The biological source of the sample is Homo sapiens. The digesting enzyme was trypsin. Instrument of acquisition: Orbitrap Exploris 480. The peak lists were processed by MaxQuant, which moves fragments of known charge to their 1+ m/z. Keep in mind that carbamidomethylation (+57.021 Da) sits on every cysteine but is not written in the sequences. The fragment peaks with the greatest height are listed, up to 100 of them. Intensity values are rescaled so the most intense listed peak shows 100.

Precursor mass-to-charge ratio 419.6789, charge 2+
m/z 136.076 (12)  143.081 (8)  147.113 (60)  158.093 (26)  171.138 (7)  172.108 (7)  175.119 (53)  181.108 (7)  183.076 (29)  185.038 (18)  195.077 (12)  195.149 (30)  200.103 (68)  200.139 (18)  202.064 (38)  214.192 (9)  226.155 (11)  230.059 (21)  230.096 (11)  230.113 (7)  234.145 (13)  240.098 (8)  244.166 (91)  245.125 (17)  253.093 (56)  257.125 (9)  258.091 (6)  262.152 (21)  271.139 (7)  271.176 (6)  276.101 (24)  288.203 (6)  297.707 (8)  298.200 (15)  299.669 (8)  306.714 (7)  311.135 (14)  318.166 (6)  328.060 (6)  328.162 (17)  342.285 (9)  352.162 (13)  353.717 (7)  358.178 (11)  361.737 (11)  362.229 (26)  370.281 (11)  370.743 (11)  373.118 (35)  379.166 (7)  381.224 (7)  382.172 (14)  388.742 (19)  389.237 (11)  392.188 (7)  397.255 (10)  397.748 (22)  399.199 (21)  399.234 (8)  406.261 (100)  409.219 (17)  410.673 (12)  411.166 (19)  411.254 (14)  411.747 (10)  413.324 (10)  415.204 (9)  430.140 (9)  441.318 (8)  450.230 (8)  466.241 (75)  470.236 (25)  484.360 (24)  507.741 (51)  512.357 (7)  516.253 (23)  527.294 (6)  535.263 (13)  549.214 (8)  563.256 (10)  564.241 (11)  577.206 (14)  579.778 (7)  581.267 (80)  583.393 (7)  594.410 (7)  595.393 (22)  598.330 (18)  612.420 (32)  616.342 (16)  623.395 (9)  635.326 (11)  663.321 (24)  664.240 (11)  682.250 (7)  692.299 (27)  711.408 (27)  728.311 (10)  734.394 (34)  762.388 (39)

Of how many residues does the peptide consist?
It has 7 residues.

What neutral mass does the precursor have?
The expression (m/z − 1.00728) × 2 evaluates to 837.343 Da.

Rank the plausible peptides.
M[Oxidation]QN[Ammonia-loss]GFSR [0.90]

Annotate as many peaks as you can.
158.093  y1-NH3+
175.119  y1+
245.125  y2-NH3+
258.091  b2-H2O+
262.152  y2+
276.101  b2+
373.118  b3+
409.219  y3+
410.673  precursor-H2O++
411.166  precursor-NH3++
430.140  b4+
466.241  y4+
549.214  a5+
563.256  y5+
577.206  b5+
664.240  b6+

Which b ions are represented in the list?
b2, b3, b4, b5 and b6.

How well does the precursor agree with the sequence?
Compared with the calculated m/z (419.6792), the error amounts to -0.8 ppm.

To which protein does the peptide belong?
Nibrin (NBN, O60934), residues 83 to 89.